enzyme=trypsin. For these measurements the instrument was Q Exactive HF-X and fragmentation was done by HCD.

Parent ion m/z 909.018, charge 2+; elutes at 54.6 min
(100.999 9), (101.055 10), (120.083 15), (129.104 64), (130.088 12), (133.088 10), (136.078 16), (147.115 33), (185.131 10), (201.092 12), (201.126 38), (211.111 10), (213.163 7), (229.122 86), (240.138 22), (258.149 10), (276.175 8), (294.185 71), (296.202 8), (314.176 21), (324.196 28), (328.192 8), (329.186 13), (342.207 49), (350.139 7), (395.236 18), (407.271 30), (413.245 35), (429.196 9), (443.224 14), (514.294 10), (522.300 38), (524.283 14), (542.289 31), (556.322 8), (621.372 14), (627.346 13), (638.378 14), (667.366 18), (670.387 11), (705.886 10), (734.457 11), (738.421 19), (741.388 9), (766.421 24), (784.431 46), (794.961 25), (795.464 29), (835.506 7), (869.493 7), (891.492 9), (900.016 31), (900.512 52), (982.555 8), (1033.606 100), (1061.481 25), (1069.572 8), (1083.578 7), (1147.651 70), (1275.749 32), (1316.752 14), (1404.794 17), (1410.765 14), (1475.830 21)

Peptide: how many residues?
Peptide length = 16 residues.

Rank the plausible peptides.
{"EVIAEKNPTTLVDIFK": "secure"}

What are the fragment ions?
147.115 = y1 | 294.185 = y2 | 407.271 = y3 | 522.300 = y4 | 621.372 = y5 | 734.457 = y6 | 835.506 = y7 | 1033.606 = y9 | 1147.651 = y10 | 1275.749 = y11 | 638.378 = y11^2 | 1404.794 = y12 | 1475.830 = y13 | 738.421 = y13^2 | 794.961 = y14^2 | 229.122 = b2 | 342.207 = b3 | 413.245 = b4 | 542.289 = b5 | 670.387 = b6 | 784.431 = b7 | 1083.578 = b10 | 1410.765 = b13 | 705.886 = b13^2 | 129.104 = y1-H2O | 130.088 = y1-NH3 | 276.175 = y2-H2O | 211.111 = b2-H2O | 324.196 = b3-H2O | 395.236 = b4-H2O | 524.283 = b5-H2O | 766.421 = b7-H2O | 201.126 = a2 | 514.294 = a5 | 900.016 = p-H2O^2 | 900.512 = p-NH3^2 | 185.131 = int. IA | 201.092 = int. AE | 213.163 = int. VI | 240.138 = int. EK-H2O | 258.149 = int. EK | 314.176 = int. IAE | 328.192 = int. LVD | 329.186 = int. AEK | 627.346 = int. PTTLVD | 120.083 = F immonium | 795.464 = y14^2 13C

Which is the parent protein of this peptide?
phosphoenolpyruvate--glycerone phosphotransferase (dhaL, A0A2R8A430, Carnobacterium divergens), residues 49 to 64.

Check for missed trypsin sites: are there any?
Missed cleavage count: 1; located after K6.

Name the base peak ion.
The peak at m/z 1033.606 is y9: the last 9 residues (PTTLVDIFK), charge 1+.

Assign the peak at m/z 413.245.
The peak at m/z 413.245 is b4: the first 4 residues (EVIA), charge 1+.